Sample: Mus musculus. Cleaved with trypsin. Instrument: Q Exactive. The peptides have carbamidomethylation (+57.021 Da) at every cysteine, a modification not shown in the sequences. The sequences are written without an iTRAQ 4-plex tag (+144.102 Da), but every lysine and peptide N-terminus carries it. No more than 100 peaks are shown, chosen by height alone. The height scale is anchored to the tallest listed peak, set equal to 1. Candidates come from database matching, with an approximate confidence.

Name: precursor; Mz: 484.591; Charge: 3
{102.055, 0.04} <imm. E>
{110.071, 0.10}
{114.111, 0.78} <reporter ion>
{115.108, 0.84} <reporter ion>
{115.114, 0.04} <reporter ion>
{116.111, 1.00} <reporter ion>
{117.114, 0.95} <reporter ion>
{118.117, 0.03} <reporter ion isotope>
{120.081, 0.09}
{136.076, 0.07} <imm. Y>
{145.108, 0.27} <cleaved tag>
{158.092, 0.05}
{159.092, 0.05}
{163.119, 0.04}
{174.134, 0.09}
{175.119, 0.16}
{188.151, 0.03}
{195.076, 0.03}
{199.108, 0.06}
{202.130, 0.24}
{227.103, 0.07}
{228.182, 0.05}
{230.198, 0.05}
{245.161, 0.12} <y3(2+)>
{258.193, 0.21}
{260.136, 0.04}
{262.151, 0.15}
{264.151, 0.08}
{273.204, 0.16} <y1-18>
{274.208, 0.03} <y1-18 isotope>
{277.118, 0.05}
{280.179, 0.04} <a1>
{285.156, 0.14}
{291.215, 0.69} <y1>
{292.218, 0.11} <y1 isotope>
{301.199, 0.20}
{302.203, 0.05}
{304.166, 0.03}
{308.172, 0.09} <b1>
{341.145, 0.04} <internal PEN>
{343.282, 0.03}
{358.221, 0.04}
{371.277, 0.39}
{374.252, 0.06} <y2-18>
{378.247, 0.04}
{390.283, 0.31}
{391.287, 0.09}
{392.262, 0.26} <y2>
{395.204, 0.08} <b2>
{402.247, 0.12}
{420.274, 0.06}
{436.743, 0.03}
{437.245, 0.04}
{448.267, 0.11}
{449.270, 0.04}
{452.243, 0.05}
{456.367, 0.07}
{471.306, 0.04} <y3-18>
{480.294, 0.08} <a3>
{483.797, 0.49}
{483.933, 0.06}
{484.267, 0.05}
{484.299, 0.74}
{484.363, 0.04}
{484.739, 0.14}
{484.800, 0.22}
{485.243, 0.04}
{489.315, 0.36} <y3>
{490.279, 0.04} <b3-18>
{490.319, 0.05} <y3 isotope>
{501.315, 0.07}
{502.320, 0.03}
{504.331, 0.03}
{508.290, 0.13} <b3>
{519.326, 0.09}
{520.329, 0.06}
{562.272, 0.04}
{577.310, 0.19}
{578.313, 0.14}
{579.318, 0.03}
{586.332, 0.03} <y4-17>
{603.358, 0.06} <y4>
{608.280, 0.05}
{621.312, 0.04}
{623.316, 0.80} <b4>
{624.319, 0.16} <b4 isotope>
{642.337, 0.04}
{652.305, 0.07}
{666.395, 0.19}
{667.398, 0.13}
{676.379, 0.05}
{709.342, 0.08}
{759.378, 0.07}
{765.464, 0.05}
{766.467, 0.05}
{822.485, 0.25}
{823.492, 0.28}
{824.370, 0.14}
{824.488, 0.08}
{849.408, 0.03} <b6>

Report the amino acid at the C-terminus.
Residue: lysine (K).

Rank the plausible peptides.
YSLDPENPTK - 99%

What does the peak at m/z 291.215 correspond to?
The ion observed at m/z 291.215 is y1. It represents the last residue (K), charge 1+.

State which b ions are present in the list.
b1, b2, b3, b4 and b6.